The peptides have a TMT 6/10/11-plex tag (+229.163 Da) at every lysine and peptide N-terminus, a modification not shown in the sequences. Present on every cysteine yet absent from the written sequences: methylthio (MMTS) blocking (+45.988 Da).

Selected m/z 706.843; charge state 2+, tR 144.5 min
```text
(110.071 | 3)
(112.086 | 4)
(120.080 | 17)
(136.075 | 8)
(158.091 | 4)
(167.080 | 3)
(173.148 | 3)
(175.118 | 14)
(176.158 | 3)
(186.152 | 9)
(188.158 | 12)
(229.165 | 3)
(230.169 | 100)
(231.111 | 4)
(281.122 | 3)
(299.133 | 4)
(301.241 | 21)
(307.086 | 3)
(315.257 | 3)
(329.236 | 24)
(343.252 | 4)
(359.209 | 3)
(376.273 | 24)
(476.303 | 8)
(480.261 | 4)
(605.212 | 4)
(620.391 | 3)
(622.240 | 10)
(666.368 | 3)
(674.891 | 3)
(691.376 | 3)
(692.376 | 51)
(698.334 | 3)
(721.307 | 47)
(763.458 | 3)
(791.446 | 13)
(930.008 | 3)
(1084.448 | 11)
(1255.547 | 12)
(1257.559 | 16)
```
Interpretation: VFTDVPSNCR (99%)
PTMs: only the fixed ones; Elemental formula: C57[13C]4H98N15[15N]O18S2; Matched intensity: 72%; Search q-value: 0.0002; Precursor neutral mass: 1411.671 Da
Peak assignments: 175.118 -> y1+, 622.240 -> y5+, 721.307 -> y6+, 1084.448 -> y9+, 329.236 -> b1+, 476.303 -> b2+, 692.376 -> b4+, 791.446 -> b5+, 158.091 -> y1-NH3+, 307.086 -> y2-NH3+, 605.212 -> y5-NH3+, 301.241 -> a1+, 698.334 -> parent-NH3++, 281.122 -> int PSN-H2O, 299.133 -> int PSN, 112.086 -> imm. R-NH3, 120.080 -> imm. F, 230.169 -> tag ion

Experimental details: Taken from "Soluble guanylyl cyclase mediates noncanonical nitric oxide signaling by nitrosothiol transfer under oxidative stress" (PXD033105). The study's record names Mus musculus and Rattus norvegicus. Enzyme used for proteolysis: trypsin. Note that the instrument was Q Exactive HF.